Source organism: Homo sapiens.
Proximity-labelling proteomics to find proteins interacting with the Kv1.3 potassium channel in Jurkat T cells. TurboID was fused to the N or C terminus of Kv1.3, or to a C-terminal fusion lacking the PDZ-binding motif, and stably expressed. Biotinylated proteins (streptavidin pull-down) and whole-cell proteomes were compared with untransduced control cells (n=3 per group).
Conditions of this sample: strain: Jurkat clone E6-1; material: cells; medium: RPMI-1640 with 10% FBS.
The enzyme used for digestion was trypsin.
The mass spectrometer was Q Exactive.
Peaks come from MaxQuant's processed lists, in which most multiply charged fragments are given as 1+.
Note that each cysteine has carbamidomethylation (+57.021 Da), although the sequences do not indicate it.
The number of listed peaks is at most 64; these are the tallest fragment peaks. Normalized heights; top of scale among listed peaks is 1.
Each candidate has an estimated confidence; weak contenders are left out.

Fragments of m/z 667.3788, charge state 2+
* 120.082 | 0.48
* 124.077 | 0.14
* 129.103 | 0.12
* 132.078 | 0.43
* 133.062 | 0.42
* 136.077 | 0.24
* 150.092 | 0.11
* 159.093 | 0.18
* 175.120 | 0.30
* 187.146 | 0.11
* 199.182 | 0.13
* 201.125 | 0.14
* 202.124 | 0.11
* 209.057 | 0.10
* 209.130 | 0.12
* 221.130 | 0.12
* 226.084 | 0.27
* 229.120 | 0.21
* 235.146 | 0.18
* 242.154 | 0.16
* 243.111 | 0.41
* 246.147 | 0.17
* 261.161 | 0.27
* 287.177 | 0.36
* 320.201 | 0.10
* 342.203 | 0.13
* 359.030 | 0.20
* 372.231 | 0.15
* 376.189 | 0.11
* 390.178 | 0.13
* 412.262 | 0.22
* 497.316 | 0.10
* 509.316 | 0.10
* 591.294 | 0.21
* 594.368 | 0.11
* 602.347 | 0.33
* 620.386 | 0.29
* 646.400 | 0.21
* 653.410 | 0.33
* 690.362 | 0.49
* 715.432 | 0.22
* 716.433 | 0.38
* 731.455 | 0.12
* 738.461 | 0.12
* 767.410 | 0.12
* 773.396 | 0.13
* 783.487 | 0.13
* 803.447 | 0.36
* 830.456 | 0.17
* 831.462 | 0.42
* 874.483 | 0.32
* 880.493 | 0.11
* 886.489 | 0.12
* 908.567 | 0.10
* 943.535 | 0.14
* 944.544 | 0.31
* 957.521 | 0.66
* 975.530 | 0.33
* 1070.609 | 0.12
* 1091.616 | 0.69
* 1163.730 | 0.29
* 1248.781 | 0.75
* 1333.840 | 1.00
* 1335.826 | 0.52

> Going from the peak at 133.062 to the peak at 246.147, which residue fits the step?
The residue matching the gap of 113.085 is leucine or isoleucine (L/I), residue mass 113.084.

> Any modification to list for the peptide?
Negative.

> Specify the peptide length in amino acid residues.
The peptide has 13 residues.

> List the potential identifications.
AIGPHDVLATLLN (prob. 99%)

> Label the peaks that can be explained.
133.062: y1 | 246.147: y2 | 242.154: b3 | 591.294: b6 | 690.362: b7 | 803.447: b8 | 874.483: b9 | 975.530: b10 | 229.120: y2-NH3 | 342.203: y3-NH3 | 957.521: b10-H2O | 1070.609: b11-H2O

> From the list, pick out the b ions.
b3, b6, b7, b8, b9 and b10.